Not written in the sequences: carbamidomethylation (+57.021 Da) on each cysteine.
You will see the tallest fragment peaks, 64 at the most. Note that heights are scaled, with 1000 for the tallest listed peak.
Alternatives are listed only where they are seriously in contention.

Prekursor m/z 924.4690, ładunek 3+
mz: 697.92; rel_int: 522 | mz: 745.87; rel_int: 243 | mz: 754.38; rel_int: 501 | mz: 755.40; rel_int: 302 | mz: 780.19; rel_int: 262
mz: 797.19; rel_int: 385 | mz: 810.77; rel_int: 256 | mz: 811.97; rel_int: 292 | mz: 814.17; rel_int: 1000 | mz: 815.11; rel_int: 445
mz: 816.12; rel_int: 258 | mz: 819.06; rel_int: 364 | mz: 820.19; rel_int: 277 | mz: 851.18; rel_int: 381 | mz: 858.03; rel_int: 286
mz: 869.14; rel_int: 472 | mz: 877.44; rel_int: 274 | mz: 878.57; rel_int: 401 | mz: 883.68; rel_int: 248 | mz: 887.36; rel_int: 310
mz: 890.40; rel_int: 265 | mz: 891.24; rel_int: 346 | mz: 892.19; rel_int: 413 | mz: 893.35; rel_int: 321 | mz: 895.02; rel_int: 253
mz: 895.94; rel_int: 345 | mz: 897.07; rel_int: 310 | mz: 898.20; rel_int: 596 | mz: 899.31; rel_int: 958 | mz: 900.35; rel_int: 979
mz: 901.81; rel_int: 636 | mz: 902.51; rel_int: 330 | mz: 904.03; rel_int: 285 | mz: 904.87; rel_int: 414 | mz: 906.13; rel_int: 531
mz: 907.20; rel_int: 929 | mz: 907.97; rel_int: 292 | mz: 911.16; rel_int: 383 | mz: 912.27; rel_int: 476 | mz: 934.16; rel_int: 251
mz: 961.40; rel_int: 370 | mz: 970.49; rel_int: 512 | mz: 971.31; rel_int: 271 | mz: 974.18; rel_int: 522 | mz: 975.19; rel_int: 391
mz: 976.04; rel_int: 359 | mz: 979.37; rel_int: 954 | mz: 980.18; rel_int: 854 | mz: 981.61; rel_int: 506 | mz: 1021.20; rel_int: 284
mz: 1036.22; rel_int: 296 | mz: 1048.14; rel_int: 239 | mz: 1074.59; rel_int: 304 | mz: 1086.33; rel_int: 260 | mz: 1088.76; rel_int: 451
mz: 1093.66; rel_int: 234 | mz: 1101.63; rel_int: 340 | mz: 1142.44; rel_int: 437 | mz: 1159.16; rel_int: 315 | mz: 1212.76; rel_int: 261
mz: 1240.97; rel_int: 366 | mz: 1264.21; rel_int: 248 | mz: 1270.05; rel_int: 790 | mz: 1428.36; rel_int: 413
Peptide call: VAGDNIMICPPLIISENETDELISK - 90%
PTMs: only the fixed ones
Calculated mass: 2770.3769 Da
Mass error: +3.0 ppm
Intensity explained: 14%
Bond coverage: 7 of 24
Measured neutral mass: 2770.385 Da
Ion assignments: 697.92 = b13++, 754.38 = b14++, 851.18 = y15++, 979.37 = y17++, 1036.22 = y18++, 1101.63 = y19++, 1270.05 = b23++

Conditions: Protein digestion was performed with trypsin. Precursor fragmentation: CID. Fragment tolerance: 0.5 m/z.